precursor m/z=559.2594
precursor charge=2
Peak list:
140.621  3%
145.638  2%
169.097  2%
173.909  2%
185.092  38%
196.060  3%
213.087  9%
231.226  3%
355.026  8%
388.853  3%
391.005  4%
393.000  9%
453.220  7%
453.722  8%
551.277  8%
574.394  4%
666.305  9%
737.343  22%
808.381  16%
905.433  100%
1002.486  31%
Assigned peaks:
551.277: y5
666.305: y6
737.343: y7
808.381: y8
905.433: y9
453.220: y9(2+)
1002.486: y10
213.087: b2
185.092: a2
169.097: internal PA
453.722: y9(2+) iso1
Peptide: DPPAADSTTSR 99%
Monoisotopic mass: 1116.5047 Da; Precursor error: -0.4 ppm; Backbone bonds with an ion: 6 of 10; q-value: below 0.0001

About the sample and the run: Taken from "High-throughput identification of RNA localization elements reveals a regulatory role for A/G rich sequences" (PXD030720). The sample was sourced from Mus musculus. Sample conditions: material: RNA pull-down eluate from differentiated neuronal cell lysate; extract: desthiobiotinylated RNA affinity purification. Cleavage enzyme: trypsin. The data come from Q Exactive HF. Fragment peaks have been charge-reduced to 1+ wherever their charge could be determined.